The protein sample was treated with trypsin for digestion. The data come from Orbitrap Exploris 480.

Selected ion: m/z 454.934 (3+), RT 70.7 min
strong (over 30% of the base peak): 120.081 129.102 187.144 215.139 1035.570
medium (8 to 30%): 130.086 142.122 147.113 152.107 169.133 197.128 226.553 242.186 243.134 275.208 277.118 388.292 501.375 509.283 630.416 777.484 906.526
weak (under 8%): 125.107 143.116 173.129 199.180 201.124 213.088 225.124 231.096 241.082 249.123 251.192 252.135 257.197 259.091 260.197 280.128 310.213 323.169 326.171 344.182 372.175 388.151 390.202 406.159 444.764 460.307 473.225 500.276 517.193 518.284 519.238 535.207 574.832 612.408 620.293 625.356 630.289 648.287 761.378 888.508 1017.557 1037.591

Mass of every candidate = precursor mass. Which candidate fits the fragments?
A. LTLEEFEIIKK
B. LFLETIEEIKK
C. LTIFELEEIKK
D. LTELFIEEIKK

A
For the b and y ions, the match counts are 13 for A, 4 for B, 10 for C and 8 for D.

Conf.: 99%
Fragment assignments:
immonium F: 120.081
y1-H2O: 129.102
y1-NH3: 130.086
y1: 147.113
a2: 187.144
b2-H2O: 197.128
b2: 215.139
int. LE-H2O: 225.124
int. EE-CO: 231.096
int. EE-H2O: 241.082
int. IK: 242.186
int. LE: 243.134
int. EF-CO: 249.123
y4++: 251.192
y2-H2O: 257.197
int. EE: 259.091
y2: 275.208
int. EF: 277.118
b3-H2O: 310.213
int. TLE-H2O: 326.171
int. TLE: 344.182
int. LEE: 372.175
int. EEF-H2O: 388.151
y3: 388.292
int. FEI: 390.202
int. EEF: 406.159
y7-H2O++: 444.764
int. TLEE: 473.225
y4: 501.375
y8-H2O++: 509.283
y8++: 518.284
y9++: 574.832
y5-H2O: 612.408
y10++: 625.356
y5: 630.416
y6: 777.484
y7-H2O: 888.508
y7: 906.526
y8-H2O: 1017.557
y8: 1035.570